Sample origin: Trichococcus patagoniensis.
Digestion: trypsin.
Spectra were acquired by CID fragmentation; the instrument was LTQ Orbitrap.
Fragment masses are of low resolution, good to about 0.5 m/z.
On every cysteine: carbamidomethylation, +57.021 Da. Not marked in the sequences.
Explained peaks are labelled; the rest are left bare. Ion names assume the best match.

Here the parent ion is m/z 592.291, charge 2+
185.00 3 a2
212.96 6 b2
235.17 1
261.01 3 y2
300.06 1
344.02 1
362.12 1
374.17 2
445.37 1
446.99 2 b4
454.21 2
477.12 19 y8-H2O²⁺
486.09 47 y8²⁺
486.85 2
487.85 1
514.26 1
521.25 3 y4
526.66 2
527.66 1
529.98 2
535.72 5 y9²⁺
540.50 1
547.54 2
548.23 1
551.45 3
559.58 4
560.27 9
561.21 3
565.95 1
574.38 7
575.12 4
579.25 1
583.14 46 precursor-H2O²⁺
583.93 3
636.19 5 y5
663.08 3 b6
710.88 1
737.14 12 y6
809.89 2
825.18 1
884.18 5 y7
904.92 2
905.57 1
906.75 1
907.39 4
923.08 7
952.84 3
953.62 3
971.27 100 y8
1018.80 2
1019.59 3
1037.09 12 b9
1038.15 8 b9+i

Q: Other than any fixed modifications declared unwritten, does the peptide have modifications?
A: Yes, this peptide carries oxidation on M4 and oxidation on M7.

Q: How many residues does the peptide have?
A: It contains 10 residues.

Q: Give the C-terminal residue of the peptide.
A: The residue is lysine (K).

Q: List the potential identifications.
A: LVSM[+15.9949]TDM[+15.9949]LNK [confident, 99%]

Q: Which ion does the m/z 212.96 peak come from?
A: The ion b2 gives the peak at m/z 212.96; it corresponds to the first 2 residues (LV), charge 1+.

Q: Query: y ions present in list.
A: y2, y4, y5, y6, y7, y8 and y9.